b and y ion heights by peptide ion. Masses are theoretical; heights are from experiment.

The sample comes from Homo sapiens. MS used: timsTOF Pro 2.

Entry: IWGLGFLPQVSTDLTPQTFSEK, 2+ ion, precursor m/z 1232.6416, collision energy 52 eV
363.187 = 100 y3
470.276 = 71 b4
527.298 = 72 b5
611.304 = 92 y5
674.366 = 76 b6
787.450 = 85 b7
836.415 = 55 y7
884.503 = 27 b8
937.463 = 80 y8
1012.561 = 8 b9
1050.547 = 47 y9
1111.630 = 46 b10
1165.573 = 55 y10
1198.662 = 39 b11
1353.653 = 38 y12
1452.722 = 8 y13
1527.821 = 38 b14
1677.833 = 38 y15

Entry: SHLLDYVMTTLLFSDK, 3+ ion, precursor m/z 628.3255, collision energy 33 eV
338.182 = 75 b3
412.232 = 55 y7 2+
496.240 = 96 y4
566.293 = 16 b5
609.324 = 71 y5
722.408 = 60 y6
729.357 = 100 b6
823.456 = 13 y7
828.425 = 79 b7
924.504 = 63 y8
959.466 = 67 b8
1055.544 = 43 y9
1432.703 = 57 y12
1534.797 = 13 b13

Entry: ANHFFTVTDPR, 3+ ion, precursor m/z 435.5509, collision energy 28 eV
272.172 = 69 y2
323.146 = 72 b3
387.199 = 36 y3
409.203 = 24 b7 2+
470.215 = 65 b4
488.246 = 58 y4
587.315 = 100 y5
617.283 = 91 b5
617.304 = 15 y10 2+
688.362 = 47 y6
718.331 = 96 b6
817.399 = 20 b7
835.431 = 24 y7

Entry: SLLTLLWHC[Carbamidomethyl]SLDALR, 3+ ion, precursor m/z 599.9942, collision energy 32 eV
288.203 = 50 y2
359.240 = 25 y3
474.267 = 45 y4
486.240 = 41 y8 2+
579.280 = 64 y9 2+
635.822 = 43 y10 2+
674.383 = 17 y6
692.364 = 66 y11 2+
742.888 = 100 y12 2+
799.430 = 78 y13 2+
834.414 = 36 y7
971.473 = 6 y8
1157.552 = 11 y9
1270.636 = 24 y10

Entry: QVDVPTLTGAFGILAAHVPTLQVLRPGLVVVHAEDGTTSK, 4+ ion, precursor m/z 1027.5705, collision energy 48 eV
343.161 = 100 b3
442.230 = 75 b4
493.262 = 78 y5
539.282 = 85 b5
608.289 = 44 y6
706.873 = 78 y14 2+
982.520 = 53 b10
1159.147 = 65 y22 2+
1312.730 = 73 y25 2+
1348.248 = 39 y26 2+
1509.791 = 18 y15